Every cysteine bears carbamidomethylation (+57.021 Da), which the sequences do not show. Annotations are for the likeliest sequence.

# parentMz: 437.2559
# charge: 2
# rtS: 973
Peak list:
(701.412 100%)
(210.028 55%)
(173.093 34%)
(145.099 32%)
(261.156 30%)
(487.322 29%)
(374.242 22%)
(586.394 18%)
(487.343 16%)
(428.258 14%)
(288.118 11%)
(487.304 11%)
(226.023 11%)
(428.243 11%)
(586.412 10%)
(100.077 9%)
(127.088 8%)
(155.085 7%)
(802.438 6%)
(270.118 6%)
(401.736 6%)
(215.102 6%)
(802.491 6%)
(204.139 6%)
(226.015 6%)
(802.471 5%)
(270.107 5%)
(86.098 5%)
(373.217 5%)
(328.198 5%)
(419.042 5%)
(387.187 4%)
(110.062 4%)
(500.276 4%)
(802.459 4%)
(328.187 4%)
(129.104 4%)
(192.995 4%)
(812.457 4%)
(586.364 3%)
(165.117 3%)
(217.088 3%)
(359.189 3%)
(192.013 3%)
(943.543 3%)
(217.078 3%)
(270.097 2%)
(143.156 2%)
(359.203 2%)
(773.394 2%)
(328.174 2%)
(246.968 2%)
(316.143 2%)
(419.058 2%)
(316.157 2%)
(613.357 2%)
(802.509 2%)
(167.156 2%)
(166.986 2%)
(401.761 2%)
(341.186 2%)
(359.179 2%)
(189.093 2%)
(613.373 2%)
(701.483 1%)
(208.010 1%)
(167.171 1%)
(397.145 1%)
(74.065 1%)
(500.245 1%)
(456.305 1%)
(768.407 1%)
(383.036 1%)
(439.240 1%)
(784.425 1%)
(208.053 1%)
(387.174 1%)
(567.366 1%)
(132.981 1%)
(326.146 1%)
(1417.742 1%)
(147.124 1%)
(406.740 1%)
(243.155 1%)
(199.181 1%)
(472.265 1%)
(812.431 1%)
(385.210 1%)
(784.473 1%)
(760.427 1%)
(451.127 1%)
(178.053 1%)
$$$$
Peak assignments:
261.16 → y3+
374.24 → y4+
487.32 → y5+
586.39 → y6+
701.41 → y7+
802.47 → y8+
401.74 → y8++
173.09 → b2+
288.12 → b3+
387.19 → b4+
500.28 → b5+
613.36 → b6+
129.10 → y1-H2O+
270.11 → b3-H2O+
145.10 → a2+
428.24 → prec-H2O++
215.10 → int. DV
328.19 → int. DVL
86.10 → immonium L/I
Ranking:
* ATDVLIGGK, probability 0.99
Formula: C38H68N10O13
Mass error: +0.6 ppm
Explained intensity: 53%
Bond coverage: 6 of 8
Observed mass: 872.497 Da
Stretches of unproven order: G7-K9

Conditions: Sample: Streptomyces globisporus. Mycelium sonicated in ammonium bicarbonate, TCA/acetone precipitation, DTT reduction, iodoacetamide alkylation, trypsin/LysC digestion; microflow C18 LC (90 min gradient) on a TripleTOF 5600, positive ESI, data-dependent acquisition. Protease: trypsin. Recorded on TripleTOF 5600.